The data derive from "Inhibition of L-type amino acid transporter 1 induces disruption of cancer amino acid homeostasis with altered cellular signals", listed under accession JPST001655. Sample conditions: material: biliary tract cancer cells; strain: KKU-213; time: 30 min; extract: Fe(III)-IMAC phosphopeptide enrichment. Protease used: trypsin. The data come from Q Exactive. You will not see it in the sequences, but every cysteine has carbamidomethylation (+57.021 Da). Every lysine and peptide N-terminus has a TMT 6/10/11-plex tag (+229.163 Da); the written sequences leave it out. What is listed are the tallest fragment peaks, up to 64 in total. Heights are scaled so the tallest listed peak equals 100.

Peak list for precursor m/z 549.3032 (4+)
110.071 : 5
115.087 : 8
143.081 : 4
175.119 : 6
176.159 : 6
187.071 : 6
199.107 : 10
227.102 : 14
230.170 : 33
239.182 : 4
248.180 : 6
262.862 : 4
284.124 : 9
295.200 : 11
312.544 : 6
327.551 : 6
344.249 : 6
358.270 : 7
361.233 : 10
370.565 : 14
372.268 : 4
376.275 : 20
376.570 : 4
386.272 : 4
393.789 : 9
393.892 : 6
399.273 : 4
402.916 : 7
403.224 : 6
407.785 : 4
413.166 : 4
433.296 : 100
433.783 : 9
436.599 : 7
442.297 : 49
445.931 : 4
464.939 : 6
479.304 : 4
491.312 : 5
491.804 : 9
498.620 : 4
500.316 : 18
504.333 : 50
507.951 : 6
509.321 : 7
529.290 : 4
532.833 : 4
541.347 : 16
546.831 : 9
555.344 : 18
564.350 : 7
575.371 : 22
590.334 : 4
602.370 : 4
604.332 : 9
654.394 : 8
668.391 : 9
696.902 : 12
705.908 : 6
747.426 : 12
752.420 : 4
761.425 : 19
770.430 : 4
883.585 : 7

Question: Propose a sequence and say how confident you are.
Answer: RKAS[+79.9663]PEPEGEAAGK
Confidence in the match: 99%

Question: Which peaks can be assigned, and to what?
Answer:
- 115.087: internal AA-CO
- 143.081: internal AA
- 187.071: internal EG
- 199.107: internal PE-CO
- 227.102: internal PE
- 230.170: whole tag
- 284.124: internal PEG
- 372.268: b2²⁺
- 376.275: y1
- 386.272: b1
- 399.273: b3-NH3²⁺
- 403.224: b6³⁺
- 407.785: b3²⁺
- 413.166: internal EPEG
- 433.296: y2
- 442.297: b4-H3PO4²⁺
- 504.333: y3
- 555.344: b6-H3PO4²⁺
- 575.371: y4
- 604.332: b6²⁺
- 668.391: b8-H3PO4²⁺
- 696.902: b9-H3PO4²⁺
- 883.585: b4-H3PO4

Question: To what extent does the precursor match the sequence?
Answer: Error in ppm: +3.4 (calculated m/z 549.3014).

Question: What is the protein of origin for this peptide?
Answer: Interferon regulatory factor 2-binding protein 1 (IRF2BP1, Q8IU81), residues 381 to 394.